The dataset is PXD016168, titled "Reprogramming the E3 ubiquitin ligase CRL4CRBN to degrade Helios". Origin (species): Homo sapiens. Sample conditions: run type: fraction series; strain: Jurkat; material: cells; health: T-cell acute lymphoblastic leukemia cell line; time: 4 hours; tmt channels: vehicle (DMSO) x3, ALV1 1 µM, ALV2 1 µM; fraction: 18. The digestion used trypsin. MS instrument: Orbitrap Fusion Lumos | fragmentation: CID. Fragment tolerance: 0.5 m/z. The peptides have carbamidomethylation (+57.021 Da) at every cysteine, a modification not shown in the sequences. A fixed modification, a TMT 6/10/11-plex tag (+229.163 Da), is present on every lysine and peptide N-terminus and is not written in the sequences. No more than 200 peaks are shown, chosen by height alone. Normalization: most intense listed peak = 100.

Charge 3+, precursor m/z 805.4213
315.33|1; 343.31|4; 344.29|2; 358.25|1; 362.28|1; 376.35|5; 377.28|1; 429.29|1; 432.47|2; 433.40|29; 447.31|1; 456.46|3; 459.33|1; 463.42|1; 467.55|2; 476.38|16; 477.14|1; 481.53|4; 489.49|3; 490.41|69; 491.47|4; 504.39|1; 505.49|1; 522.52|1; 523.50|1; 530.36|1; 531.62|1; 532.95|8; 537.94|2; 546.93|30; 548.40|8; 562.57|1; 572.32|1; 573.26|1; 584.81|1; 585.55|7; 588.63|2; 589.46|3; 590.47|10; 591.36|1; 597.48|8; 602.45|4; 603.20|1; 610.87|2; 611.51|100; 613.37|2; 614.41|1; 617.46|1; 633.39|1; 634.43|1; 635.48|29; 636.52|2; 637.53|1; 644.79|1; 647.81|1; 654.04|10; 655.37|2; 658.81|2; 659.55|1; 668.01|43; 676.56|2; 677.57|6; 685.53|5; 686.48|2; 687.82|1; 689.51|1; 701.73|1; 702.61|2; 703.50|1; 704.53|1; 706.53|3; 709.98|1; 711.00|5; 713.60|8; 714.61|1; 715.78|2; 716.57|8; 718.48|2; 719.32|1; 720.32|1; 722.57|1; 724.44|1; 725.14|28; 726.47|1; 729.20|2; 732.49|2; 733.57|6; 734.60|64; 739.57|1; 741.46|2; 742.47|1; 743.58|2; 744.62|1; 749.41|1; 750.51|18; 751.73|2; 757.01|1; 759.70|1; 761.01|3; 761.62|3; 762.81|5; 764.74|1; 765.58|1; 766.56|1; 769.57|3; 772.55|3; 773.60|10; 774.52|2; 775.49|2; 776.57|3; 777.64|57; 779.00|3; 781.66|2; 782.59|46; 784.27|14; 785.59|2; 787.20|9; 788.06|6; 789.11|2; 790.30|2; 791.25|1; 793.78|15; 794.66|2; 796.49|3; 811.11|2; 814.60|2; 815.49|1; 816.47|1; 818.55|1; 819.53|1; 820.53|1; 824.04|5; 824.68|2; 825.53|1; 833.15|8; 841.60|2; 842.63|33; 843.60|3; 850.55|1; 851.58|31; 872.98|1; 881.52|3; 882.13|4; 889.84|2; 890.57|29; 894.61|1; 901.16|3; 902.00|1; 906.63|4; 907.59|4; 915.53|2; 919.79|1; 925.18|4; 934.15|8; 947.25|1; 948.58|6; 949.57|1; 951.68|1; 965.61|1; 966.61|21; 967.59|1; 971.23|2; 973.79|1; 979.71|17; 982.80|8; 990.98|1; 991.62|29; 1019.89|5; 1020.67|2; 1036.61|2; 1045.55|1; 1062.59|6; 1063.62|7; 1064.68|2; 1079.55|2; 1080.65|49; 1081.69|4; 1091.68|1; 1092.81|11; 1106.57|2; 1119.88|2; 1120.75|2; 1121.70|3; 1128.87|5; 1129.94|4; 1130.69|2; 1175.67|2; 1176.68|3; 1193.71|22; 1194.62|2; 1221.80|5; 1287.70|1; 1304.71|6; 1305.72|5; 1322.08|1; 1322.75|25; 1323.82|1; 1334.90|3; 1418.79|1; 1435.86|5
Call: LLEQEHIEINDTDSDGK
ID confidence: 99%
Modified residues: only the fixed ones | Explained intensity: 61% | Bond coverage: 15 of 16 | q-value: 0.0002 | From protein: 2-5A-dependent ribonuclease (RNASEL, Q05823) | Location: 258-274 | Precursor neutral mass: 2413.242 Da | Residues whose order the peaks leave open: G16-K17
Interpreted peaks: 343.31: b1 | 433.40: y2 | 456.46: b2 | 490.41: b6(2+) | 546.93: b7(2+) | 548.40: y3 | 585.55: b3 | 597.48: y9(2+) | 611.51: b8(2+) | 635.48: y4 | 636.52: y4+i | 654.04: y15(3+) | 668.01: b9(2+) | 713.60: b4 | 714.61: b4+i | 725.14: b10(2+) | 732.49: y5-18 | 750.51: y5 | 773.60: b11-18(2+) | 782.59: b11(2+) | 787.20: y12(2+) | 833.15: b12(2+) | 842.63: b5 | 843.60: b5+i | 851.58: y6 | 890.57: b13(2+) | 934.15: b14(2+) | 948.58: y7-18 | 949.57: y7-18+i | 966.61: y7 | 967.59: y7+i | 979.71: b6 | 982.80: b15-18(2+) | 991.62: b15(2+) | 1036.61: y16(2+) | 1080.65: y8 | 1081.69: y8+i | 1092.81: b7 | 1193.71: y9 | 1194.62: y9+i | 1221.80: b8 | 1322.75: y10 | 1323.82: y10+i | 1334.90: b9 | 1435.86: y11